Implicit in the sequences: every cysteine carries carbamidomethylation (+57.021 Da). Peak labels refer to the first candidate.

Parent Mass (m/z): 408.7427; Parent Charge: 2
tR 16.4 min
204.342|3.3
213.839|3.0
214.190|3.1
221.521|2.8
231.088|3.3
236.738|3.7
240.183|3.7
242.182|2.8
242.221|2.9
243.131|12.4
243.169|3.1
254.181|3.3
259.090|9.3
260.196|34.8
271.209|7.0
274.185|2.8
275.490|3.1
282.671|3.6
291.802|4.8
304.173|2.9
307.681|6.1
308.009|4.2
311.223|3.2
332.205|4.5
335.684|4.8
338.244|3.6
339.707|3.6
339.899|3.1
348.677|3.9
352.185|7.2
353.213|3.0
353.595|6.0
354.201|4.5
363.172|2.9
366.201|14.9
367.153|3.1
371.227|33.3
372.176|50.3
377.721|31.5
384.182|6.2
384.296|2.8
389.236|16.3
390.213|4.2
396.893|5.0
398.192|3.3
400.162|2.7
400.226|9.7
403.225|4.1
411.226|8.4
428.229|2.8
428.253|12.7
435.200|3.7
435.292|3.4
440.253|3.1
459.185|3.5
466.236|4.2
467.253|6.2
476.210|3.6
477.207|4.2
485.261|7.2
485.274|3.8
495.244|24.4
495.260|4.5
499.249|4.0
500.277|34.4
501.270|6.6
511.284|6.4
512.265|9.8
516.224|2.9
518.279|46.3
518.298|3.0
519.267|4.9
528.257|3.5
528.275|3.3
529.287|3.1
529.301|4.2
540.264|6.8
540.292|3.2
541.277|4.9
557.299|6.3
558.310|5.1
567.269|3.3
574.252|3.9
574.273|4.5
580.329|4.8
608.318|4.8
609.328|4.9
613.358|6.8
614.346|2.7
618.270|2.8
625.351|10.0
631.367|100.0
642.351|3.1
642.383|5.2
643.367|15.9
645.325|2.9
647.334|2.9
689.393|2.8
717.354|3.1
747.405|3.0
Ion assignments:
260.196: y2 +LK
389.236: y3 +E
428.253: b4
557.299: b5 +E
243.169: y2-NH3
371.227: y3-H2O
485.274: y4-H2O
411.226: b4-NH3
540.264: b5-NH3
529.301: a5
400.226: precursor-NH3^2+
Suggested sequence: LLSNELK
Confidence: 60%
Runners-up: n/a

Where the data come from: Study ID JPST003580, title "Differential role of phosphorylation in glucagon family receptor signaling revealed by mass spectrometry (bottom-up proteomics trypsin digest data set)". This one is from Homo sapiens. Conditions of this sample: strain: FreeStyle 293-F; material: cells; treatment: GIP (1-42); dose: 1 µM; time: 10 min. Protease: trypsin.